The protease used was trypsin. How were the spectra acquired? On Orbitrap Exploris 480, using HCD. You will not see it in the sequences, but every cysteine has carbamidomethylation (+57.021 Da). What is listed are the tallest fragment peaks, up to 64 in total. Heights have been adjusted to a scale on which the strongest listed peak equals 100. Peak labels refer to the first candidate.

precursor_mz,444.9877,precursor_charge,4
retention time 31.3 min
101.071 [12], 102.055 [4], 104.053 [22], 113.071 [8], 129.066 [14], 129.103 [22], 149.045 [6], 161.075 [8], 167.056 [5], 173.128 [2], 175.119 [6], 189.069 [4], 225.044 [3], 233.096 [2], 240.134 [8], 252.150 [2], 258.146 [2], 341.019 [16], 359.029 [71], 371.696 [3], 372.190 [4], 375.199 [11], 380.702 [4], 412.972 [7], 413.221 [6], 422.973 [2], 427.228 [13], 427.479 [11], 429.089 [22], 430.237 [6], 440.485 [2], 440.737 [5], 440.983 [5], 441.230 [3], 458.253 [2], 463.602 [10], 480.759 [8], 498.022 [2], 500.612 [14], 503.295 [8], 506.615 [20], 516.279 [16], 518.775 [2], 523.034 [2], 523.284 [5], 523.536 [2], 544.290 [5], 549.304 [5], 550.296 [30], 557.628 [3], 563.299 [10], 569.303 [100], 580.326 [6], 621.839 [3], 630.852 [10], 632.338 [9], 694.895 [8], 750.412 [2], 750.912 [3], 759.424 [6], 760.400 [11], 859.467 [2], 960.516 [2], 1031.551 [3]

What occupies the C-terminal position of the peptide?
R = arginine.

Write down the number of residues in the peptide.
16 amino acid residues.

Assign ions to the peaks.
y1	175.12
y3	375.20
y4	503.30
y4^2	252.15
y5	632.34
y6	760.40
y6^2	380.70
y7	859.47
y7^2	430.24
y8	960.52
y8^2	480.76
y9	1031.55
y9^2	516.28
y10^2	580.33
y11^2	630.85
y12^2	694.90
y12^3	463.60
y13^2	759.42
y13^3	506.62
y14^3	550.30
y14^4	412.97
y15^3	569.30
y15^4	427.23
b2	129.07
y6-H2O^2	371.70
y6-NH3^2	372.19
y11-H2O^2	621.84
y13-H2O^2	750.41
y13-NH3^2	750.91
a2	101.07
precursor-H2O^4	440.49
precursor-NH3^4	440.74
internal GM-CO	161.08
internal GM	189.07
internal EK-H2O	240.13
internal EK	258.15
immonium E	102.06
immonium M	104.05
y14^4 M+1	413.22
y15^4 M+1	427.48
precursor-NH3^4 M+1	440.98
precursor-NH3^4 M+2	441.23

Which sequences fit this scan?
AGMEKTKATVQEKAER
Reliability: 99%